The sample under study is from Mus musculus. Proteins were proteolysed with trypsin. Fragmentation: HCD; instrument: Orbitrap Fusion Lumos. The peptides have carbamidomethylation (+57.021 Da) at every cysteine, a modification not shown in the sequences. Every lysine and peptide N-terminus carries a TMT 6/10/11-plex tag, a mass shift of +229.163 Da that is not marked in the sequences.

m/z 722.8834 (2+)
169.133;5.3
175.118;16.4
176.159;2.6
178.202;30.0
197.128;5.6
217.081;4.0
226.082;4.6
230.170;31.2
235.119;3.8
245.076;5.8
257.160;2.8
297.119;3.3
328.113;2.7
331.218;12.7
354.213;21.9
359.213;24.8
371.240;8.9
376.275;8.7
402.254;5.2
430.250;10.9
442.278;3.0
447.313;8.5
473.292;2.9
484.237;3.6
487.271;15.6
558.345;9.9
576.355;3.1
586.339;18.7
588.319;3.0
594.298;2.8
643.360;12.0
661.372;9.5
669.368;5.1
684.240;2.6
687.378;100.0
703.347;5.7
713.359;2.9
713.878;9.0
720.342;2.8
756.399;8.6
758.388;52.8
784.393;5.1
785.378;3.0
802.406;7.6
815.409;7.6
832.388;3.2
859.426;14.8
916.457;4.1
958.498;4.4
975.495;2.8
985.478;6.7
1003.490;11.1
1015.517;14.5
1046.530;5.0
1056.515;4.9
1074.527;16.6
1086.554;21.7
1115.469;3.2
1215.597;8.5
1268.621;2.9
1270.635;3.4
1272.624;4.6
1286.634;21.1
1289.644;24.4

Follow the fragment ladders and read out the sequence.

The precursor is at m/z 722.8834, its charge is 2+, and its neutral mass is 1443.752 Da.

y series (read from the C-terminus; start 19.018, water plus a proton):
y1 175.118: +156.100 = R
y3 371.240: +196.122 = a gap consistent with P + V
y4 442.278: +71.038 = A
y? 687.378: +245.100 = a gap consistent with M + N
y? 802.406: +115.028 = tentatively D
y? 859.426: +57.020 = G
y? 958.498: +99.072 = V
y? 1015.517: +57.019 = G
y? 1086.554: +71.037 = A
End of the y ladder to MH+: 358.21 = E with the terminal +229.16

b series | from N-terminus | start H+ (1.007):
b1 359.213: +358.206 = E with the terminal +229.16
b2 430.250: +71.037 = A
b3 487.271: +57.021 = G
b4 586.339: +99.068 = V
b5 643.360: +57.021 = G
b6 758.388: +115.028 = tentatively D
b7 815.409: +57.021 = G
b8 916.457: +101.048 = T
b9 1003.490: +87.033 = S
b10 1074.527: +71.037 = A
Gap from the last b ion to MH+ - H2O: 352.22 = a gap, not read here

From these steps alone: EAGVG(115.028 Da)GTSA(196.122 Da)R.

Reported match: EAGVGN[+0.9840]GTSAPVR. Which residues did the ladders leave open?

The gap of 115.028 is N[+0.9840], calculated 115.027.
The gap of 196.122 is PV, calculated 196.121.
Calculated mass 1443.752 Da; observed 1443.752 Da.

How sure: almost certain
Peak annotations: int(PV-CO) at 169.133 | y1 at 175.118 | int(PV) at 197.128 | whole tag at 230.170 | y2-NH3 at 257.160 | a1 at 331.218 | y3-NH3 at 354.213 | b1 at 359.213 | y3 at 371.240 | a2 at 402.254 | b2 at 430.250 | y4 at 442.278 | b3 at 487.271 | a4 at 558.345 | b4 at 586.339 | b5 at 643.360 | y7-H2O at 669.368 | y7 at 687.378 | parent-H2O^2+ at 713.878 | b6 at 758.388 | y8-H2O at 784.393 | y8-NH3 at 785.378 | y8 at 802.406 | b7 at 815.409 | y9 at 859.426 | b8 at 916.457 | y10 at 958.498 | a9 at 975.495 | b9-H2O at 985.478 | b9 at 1003.490 | y11 at 1015.517 | a10 at 1046.530 | b10-H2O at 1056.515 | b10 at 1074.527 | y12 at 1086.554